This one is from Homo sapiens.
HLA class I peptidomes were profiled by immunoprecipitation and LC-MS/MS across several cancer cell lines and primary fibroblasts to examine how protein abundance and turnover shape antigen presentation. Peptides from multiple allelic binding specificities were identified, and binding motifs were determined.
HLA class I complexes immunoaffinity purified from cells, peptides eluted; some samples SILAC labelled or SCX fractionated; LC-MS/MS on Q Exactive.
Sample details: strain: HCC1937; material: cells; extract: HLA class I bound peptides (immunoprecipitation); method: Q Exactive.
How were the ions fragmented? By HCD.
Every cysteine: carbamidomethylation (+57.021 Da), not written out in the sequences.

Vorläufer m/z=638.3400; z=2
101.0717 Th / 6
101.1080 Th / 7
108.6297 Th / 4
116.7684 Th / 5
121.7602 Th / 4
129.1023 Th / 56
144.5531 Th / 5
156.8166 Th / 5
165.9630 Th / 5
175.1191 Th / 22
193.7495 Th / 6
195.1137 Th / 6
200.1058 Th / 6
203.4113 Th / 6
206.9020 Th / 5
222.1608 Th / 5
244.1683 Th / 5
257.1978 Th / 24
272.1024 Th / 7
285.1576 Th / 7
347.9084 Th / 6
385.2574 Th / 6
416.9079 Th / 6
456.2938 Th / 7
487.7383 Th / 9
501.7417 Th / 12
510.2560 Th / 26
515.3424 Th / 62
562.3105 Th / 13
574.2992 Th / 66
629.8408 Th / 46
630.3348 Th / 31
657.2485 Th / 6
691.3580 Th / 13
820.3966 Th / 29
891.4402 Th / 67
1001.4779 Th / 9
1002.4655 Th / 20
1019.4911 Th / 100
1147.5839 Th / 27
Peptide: KKQAEEMKQR
Est. probability: 0.90
Chemical formula: C52H94N18O17S; Theoretical neutral mass: 1274.6765 Da; Explained intensity: 66%; From protein: EF-hand domain-containing protein D2 (EFHD2, Q96C19); Location: 219-228; Species: Homo sapiens; Observed mass: 1274.665 Da
Annotation:
  101.07 immonium Q
  101.11 a1
  175.12 y1
  257.20 b2
  385.26 b3
  456.29 b4
  501.74 y8-NH3++
  510.26 y8++
  562.31 y4
  574.30 y9++
  629.84 precursor-NH3++
  691.36 y5
  820.40 y6
  891.44 y7
  1001.48 y8-H2O
  1002.47 y8-NH3
  1019.49 y8
  1147.58 y9